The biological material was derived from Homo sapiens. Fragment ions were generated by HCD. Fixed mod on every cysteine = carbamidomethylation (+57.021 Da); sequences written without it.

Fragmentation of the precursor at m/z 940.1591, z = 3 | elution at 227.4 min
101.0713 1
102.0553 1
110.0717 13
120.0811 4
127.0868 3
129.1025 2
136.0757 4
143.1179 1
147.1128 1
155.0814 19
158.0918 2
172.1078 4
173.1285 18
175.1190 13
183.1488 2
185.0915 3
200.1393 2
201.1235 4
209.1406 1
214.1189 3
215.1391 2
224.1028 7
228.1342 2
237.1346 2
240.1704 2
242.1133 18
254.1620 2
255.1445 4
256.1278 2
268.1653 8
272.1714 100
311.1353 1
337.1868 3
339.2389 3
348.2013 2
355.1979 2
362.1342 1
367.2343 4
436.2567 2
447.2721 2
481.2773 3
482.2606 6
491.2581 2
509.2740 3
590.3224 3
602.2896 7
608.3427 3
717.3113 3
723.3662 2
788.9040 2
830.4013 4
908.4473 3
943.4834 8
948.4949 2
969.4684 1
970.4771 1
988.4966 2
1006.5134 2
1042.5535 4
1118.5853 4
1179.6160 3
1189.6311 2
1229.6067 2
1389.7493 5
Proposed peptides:
* SLPGSPGLVDYTLEPLHVLLDSQDPR | 0.90
Formula: C126H200N32O41
Explained intensity: 81%
Cleavages seen: 12 of 25
Order not fixed by the main ion series: S1-L2, P3-G4, S5-D10, Y11-E14, P15-L16, S22-D24
Fragment annotation: Q immonium = 101.07, E immonium = 102.06, H immonium = 110.07, int PG-CO = 127.09, Y immonium = 136.08, int PG = 155.08, y1-NH3 = 158.09, a2 = 173.13, y1 = 175.12, int SP = 185.09, b2 = 201.12, int HV-CO = 209.14, int TL = 215.14, int PGS-H2O = 224.10, int HV = 237.13, int PGS = 242.11, y2-H2O = 254.16, y2-NH3 = 255.14, int LPG = 268.17, y2 = 272.17, b4-H2O = 337.19, int PLH = 348.20, b4 = 355.20, int PGLV = 367.23, int PLHV = 447.27, int PGLVD = 482.26, int PGSPGL = 509.27, y5 = 602.29, y6 = 717.31, y7 = 830.40, y8 = 943.48, y16++ = 948.49, y9 = 1042.55, y10 = 1179.62, y12 = 1389.75